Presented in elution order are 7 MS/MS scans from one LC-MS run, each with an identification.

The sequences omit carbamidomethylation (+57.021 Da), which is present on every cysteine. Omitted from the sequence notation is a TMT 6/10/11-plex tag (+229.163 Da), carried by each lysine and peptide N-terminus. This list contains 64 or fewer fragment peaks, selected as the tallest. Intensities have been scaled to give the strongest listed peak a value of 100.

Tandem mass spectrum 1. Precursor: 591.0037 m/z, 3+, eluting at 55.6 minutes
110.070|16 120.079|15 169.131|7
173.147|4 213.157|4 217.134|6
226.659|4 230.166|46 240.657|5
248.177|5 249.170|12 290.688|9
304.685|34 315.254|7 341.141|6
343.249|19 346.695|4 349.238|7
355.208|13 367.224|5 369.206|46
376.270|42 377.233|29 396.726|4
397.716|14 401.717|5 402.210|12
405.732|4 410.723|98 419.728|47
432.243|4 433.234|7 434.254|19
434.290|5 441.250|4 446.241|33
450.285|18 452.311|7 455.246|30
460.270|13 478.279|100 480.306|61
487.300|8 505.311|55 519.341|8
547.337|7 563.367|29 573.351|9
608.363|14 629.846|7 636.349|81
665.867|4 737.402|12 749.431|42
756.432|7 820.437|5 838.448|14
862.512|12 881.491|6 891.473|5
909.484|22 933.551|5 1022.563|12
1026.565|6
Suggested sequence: IHQETALLMEK (confidence 0.99)
Formula: C73[13C]8H137N17[15N]2O22S
Precursor mass error: -12.6 ppm
Bond coverage: 10 of 10
Order taken from the database: none
Assignments: 110.070 is imm. H; 230.166 is cleaved tag; 240.657 is b2++; 304.685 is b3++; 315.254 is a1+; 343.249 is b1+; 369.206 is b4++; 376.270 is y1+; 410.723 is b5-H2O++; 419.728 is b5++; 446.241 is b6-H2O++; 452.311 is a2+; 455.246 is b6++; 480.306 is b2+; 487.300 is y2-H2O+; 505.311 is y2+; 608.363 is b3+; 636.349 is y3+; 737.402 is b4+; 749.431 is y4+; 820.437 is b5-H2O+; 838.448 is b5+; 862.512 is y5+; 881.491 is a6+; 891.473 is b6-H2O+; 909.484 is b6+; 933.551 is y6+; 1022.563 is b7+

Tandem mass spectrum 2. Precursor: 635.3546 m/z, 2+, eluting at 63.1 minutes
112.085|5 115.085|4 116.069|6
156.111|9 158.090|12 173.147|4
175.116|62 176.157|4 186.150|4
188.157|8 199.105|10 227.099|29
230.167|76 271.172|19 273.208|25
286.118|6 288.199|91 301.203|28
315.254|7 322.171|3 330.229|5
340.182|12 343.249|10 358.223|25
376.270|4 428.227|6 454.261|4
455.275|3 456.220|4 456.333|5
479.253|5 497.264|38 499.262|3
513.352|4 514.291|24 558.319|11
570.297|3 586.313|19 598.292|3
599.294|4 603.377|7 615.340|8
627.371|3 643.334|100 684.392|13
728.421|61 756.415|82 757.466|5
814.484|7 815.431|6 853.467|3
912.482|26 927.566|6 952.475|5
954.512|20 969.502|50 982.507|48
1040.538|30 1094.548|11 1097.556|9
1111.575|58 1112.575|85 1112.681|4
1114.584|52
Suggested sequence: AGPMGLPEIR (confidence 0.99)
Formula: C53[13C]4H97N14[15N]O15S
Precursor mass error: -13.2 ppm
Bond coverage: 9 of 9
Order taken from the database: none
Assignments: 112.085 is imm. R-NH3; 158.090 is y1-NH3+; 175.116 is y1+; 199.105 is internal PE-CO; 227.099 is internal PE; 230.167 is cleaved tag; 271.172 is y2-NH3+; 273.208 is a1+; 286.118 is internal GPM; 288.199 is y2+; 301.203 is b1+; 322.171 is internal LPE-H2O; 330.229 is a2+; 340.182 is internal LPE; 358.223 is b2+; 455.275 is b3+; 497.264 is y4-NH3+; 514.291 is y4+; 558.319 is a4+; 586.313 is b4+; 615.340 is a5+; 627.371 is y5+; 643.334 is b5+; 684.392 is y6+; 728.421 is a6+; 756.415 is b6+; 815.431 is y7+; 853.467 is b7+; 912.482 is y8+; 952.475 is y9-NH3+; 954.512 is a8+; 969.502 is y9+; 982.507 is b8+

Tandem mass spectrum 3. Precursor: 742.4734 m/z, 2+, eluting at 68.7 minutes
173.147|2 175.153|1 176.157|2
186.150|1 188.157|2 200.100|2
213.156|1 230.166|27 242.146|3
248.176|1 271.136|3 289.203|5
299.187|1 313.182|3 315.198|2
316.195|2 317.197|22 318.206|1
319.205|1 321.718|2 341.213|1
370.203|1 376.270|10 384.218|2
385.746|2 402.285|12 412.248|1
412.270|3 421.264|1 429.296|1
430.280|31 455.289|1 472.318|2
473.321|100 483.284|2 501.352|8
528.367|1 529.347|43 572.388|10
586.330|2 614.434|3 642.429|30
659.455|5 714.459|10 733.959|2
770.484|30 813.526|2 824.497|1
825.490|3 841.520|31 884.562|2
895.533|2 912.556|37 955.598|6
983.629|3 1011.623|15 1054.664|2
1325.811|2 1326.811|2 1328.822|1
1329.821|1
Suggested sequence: SIVLQAAVPK (confidence 0.99)
Formula: C63[13C]8H124N14[15N]2O17
Precursor mass error: -14.6 ppm
Bond coverage: 9 of 9
Order taken from the database: none
Assignments: 200.100 is internal QA; 213.156 is internal IV; 230.166 is cleaved tag; 242.146 is internal LQ; 271.136 is internal QAA; 289.203 is a1+; 313.182 is internal LQA; 317.197 is b1+; 341.213 is internal VLQ; 370.203 is internal QAAV; 376.270 is y1+; 384.218 is internal LQAA; 402.285 is a2+; 412.248 is internal VLQA; 412.270 is b2-H2O+; 430.280 is b2+; 473.321 is y2+; 501.352 is a3+; 529.347 is b3+; 572.388 is y3+; 614.434 is a4+; 642.429 is b4+; 714.459 is y5+; 733.959 is parent-NH3++; 770.484 is b5+; 813.526 is a6+; 824.497 is b6-NH3+; 825.490 is y6-NH3+; 841.520 is b6+; 884.562 is a7+; 895.533 is b7-NH3+; 912.556 is b7+; 955.598 is y7+; 983.629 is a8+; 1011.623 is b8+; 1054.664 is y8+

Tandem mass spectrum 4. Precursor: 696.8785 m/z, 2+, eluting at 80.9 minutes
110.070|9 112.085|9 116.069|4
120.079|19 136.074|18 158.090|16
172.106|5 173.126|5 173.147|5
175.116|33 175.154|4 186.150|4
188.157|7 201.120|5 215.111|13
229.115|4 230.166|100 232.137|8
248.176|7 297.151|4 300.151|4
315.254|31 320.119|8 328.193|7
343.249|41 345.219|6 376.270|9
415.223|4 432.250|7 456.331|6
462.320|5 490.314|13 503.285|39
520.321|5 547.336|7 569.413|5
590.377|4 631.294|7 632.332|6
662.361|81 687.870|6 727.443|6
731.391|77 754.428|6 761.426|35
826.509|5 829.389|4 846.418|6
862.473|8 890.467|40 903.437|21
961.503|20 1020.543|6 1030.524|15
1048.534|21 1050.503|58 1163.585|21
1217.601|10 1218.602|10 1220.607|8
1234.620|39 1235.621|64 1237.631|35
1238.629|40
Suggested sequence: LFGDVEASLGR (confidence 0.99)
Formula: C59[13C]4H102N15[15N]O19
Precursor mass error: -13.4 ppm
Bond coverage: 10 of 10
Order taken from the database: none
Assignments: 112.085 is imm. R-NH3; 120.079 is imm. F; 158.090 is y1-NH3+; 173.126 is internal SL-CO; 175.116 is y1+; 201.120 is internal SL; 215.111 is y2-NH3+; 229.115 is internal VE; 230.166 is cleaved tag; 232.137 is y2+; 300.151 is internal VEA; 315.254 is a1+; 320.119 is internal FGD; 328.193 is y3-NH3+; 343.249 is b1+; 345.219 is y3+; 415.223 is y4-NH3+; 432.250 is y4+; 462.320 is a2+; 490.314 is b2+; 503.285 is y5+; 547.336 is b3+; 662.361 is b4+; 687.870 is parent-H2O++; 731.391 is y7+; 761.426 is b5+; 829.389 is y8-NH3+; 846.418 is y8+; 862.473 is a6+; 890.467 is b6+; 903.437 is y9+; 961.503 is b7+; 1020.543 is a8+; 1030.524 is b8-H2O+; 1048.534 is b8+; 1050.503 is y10+

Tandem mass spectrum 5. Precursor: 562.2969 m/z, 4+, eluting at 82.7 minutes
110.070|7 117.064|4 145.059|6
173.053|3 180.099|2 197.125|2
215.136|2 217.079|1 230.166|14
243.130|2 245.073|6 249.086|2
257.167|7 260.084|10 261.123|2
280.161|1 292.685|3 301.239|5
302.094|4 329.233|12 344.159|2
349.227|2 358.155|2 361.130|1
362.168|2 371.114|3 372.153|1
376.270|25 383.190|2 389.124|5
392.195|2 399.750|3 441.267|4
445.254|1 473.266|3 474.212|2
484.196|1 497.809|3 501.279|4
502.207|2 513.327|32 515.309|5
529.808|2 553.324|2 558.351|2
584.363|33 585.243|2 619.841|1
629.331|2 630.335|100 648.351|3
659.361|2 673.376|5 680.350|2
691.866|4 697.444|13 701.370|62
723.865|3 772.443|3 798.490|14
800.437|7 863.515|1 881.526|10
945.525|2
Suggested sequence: VWDAVSGDELM[+15.9949]TLAHK (confidence 0.99)
Formula: C94[13C]8H162N22[15N]2O30S
Precursor mass error: -10.4 ppm
Bond coverage: 13 of 15
Order taken from the database: G7-E9
Assignments: 110.070 is imm. H; 117.064 is internal SG-CO; 145.059 is internal SG; 173.053 is internal GD; 197.125 is internal TL-H2O; 215.136 is internal TL; 217.079 is internal DE-CO; 230.166 is cleaved tag; 243.130 is internal EL; 245.073 is internal DE; 249.086 is internal M[+15.9949]T; 257.167 is y2++; 260.084 is internal SGD; 261.123 is internal LM[+15.9949]; 292.685 is y3++; 301.239 is a1+; 302.094 is internal GDE; 329.233 is b1+; 344.159 is internal LM[+15.9949]T-H2O; 349.227 is y4++; 358.155 is internal DEL; 362.168 is internal LM[+15.9949]T; 376.270 is y1+; 389.124 is internal SGDE; 399.750 is y5++; 441.267 is y6-CH4SO++; 473.266 is y6++; 497.809 is y7-CH4SO++; 513.327 is y2+; 515.309 is b2+; 529.808 is y7++; 584.363 is y3+; 630.335 is b3+; 648.351 is y10-CH4SO++; 673.376 is a4+; 680.350 is y10++; 691.866 is y11-CH4SO++; 697.444 is y4+; 701.370 is b4+; 723.865 is y11++; 772.443 is a5+; 798.490 is y5+; 800.437 is b5+; 881.526 is y6-CH4SO+; 945.525 is y6+

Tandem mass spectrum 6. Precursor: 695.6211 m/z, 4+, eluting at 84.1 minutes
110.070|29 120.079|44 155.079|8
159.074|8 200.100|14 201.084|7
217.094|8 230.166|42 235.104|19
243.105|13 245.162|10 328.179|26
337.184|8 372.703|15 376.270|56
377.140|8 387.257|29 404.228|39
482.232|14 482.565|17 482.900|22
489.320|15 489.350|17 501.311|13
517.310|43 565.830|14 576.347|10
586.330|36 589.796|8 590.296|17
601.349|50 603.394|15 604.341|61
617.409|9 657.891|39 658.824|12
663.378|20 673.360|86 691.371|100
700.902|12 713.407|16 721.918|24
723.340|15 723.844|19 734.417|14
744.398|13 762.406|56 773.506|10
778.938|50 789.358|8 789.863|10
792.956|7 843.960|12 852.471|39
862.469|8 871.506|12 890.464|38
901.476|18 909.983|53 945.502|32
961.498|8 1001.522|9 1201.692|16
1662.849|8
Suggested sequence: SSLSSAQADFNQLAELDRQIK (confidence 0.99)
Formula: C114[13C]8H201N31[15N]2O40
Precursor mass error: -13.1 ppm
Bond coverage: 18 of 20
Order taken from the database: S1-S2, L16-D17
Assignments: 120.079 is imm. F; 159.074 is internal SA; 200.100 is internal AQ; 201.084 is internal AE; 230.166 is cleaved tag; 243.105 is internal NQ; 376.270 is y1+; 377.140 is internal DFN; 387.257 is y4++; 404.228 is b2+; 489.320 is a3+; 489.350 is y2+; 501.311 is y6++; 517.310 is b3+; 565.830 is y7++; 576.347 is a4+; 586.330 is b4-H2O+; 601.349 is y8++; 604.341 is b4+; 617.409 is y3+; 657.891 is y9++; 663.378 is a5+; 673.360 is y15+++; 691.371 is b5+; 713.407 is y10-NH3++; 721.918 is y10++; 734.417 is a6+; 744.398 is b6-H2O+; 762.406 is b6+; 773.506 is y4+; 778.938 is y11++; 843.960 is y12-NH3++; 852.471 is y12++; 862.469 is a7+; 871.506 is y5-NH3+; 890.464 is b7+; 901.476 is y13-NH3++; 909.983 is y13++; 945.502 is y14++; 961.498 is b8+; 1201.692 is y8+

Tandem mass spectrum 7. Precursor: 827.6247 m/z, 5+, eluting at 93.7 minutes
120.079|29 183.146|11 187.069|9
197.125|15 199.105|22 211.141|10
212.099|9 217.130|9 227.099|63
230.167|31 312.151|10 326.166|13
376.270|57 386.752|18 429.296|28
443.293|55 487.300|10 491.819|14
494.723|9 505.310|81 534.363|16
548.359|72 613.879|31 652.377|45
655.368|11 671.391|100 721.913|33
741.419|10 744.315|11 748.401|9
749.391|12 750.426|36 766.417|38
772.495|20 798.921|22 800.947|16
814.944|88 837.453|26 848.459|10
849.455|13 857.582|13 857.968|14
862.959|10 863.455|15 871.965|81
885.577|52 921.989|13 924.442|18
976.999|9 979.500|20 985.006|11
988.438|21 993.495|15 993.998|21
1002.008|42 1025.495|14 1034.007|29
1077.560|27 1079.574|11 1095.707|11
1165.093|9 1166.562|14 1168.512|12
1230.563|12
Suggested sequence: KANIPIMDTGENPEVPFPRDM[+15.9949]IDLEANFEK (confidence 0.99)
Formula: C175[13C]12H296N41[15N]3O56S2
Precursor mass error: -13.3 ppm
Bond coverage: 18 of 29
Order taken from the database: K1-N3, P13-E14, P16-D23, L24-E25
Assignments: 120.079 is imm. F; 183.146 is internal IP-CO; 187.069 is internal GE; 197.125 is internal VP; 199.105 is internal PE-CO; 211.141 is internal IP; 212.099 is internal NP; 227.099 is internal PE; 230.167 is cleaved tag; 326.166 is internal PEV; 376.270 is y1+; 386.752 is b3++; 443.293 is b4++; 487.300 is y2-H2O+; 491.819 is b5++; 505.310 is y2+; 548.359 is b6++; 613.879 is b7++; 652.377 is y3+; 671.391 is b8++; 721.913 is b9++; 741.419 is b10-H2O++; 748.401 is y4-H2O+; 749.391 is y4-NH3+; 750.426 is b10++; 766.417 is y4+; 772.495 is b3+; 814.944 is b11++; 837.453 is y5+; 857.582 is a4+; 862.959 is b12-H2O++; 863.455 is b12-NH3++; 871.965 is b12++; 885.577 is b4+; 985.006 is b14++; 1002.008 is y15-CH4SO++; 1025.495 is y15-NH3++; 1034.007 is y15++; 1079.574 is y7+; 1095.707 is b6+

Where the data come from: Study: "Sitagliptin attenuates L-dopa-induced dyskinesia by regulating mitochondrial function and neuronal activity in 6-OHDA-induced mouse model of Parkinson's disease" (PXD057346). The material is from Mus musculus. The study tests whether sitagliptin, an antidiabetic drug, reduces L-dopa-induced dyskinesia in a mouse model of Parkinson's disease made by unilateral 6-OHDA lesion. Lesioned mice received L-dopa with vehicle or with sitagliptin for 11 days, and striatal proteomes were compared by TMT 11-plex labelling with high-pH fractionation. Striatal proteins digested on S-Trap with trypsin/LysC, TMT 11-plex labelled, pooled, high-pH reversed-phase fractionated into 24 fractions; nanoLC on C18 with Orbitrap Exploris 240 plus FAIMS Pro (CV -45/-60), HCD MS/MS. The peptides come from proteins digested with trypsin. Instrument used: Orbitrap Exploris 240. Fragmentation used: HCD.